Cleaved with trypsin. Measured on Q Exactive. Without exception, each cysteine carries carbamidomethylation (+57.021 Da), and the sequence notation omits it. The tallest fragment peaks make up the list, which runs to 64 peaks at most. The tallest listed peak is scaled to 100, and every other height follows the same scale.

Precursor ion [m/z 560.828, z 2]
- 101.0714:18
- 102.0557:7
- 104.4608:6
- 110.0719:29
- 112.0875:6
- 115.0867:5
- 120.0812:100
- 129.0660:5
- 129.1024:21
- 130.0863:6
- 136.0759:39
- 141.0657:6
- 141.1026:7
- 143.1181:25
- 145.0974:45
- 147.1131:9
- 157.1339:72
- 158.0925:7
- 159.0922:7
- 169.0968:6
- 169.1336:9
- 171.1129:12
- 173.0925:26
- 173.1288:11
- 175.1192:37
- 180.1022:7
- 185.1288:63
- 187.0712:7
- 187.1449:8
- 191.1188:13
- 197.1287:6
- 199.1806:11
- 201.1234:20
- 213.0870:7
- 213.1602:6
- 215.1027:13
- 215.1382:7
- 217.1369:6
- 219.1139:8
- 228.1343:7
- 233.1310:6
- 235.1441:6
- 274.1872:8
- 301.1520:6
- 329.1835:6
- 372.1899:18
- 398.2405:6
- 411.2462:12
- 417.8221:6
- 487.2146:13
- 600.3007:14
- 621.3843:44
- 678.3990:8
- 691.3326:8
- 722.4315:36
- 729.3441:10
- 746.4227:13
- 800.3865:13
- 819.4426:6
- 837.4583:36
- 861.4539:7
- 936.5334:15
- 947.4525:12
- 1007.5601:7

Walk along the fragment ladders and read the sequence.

The neutral mass calculated from the precursor m/z 560.828 and charge 2+ is 1119.641 Da.

y ions in order from the C-terminus, measured from water plus a proton (19.018):
y1 175.1192: +156.1014 = R
y2 274.1872: +99.0680 = V
y3 411.2462: +137.0590 = H
y5 621.3843: +210.1381 = a gap (could be L/I + P, in either order)
y6 722.4315: +101.0472 = T
y7 837.4583: +115.0268 = D
y8 936.5334: +99.0751 = V
y9 1007.5601: +71.0267 = A
Last y ion to whole peptide (MH+): 113.09 = L/I

Combined: LAVDT<210.1381>HVR. These steps give only the mass of each gap. L is written for L/I.

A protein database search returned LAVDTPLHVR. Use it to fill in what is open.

210.1381 Da is PL, whose residues add up to 210.137.
Total: 1119.640 Da calculated, 1119.641 Da from the precursor.

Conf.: high
Labelled peaks: [(110.07, "immonium H"), (112.09, "immonium R-NH3"), (157.13, "a2+"), (158.09, "y1-NH3+"), (175.12, "y1+"), (185.13, "b2+"), (274.19, "y2+"), (411.25, "y3+"), (621.38, "y5+"), (722.43, "y6+"), (819.44, "y7-H2O+"), (837.46, "y7+"), (936.53, "y8+"), (1007.56, "y9+")]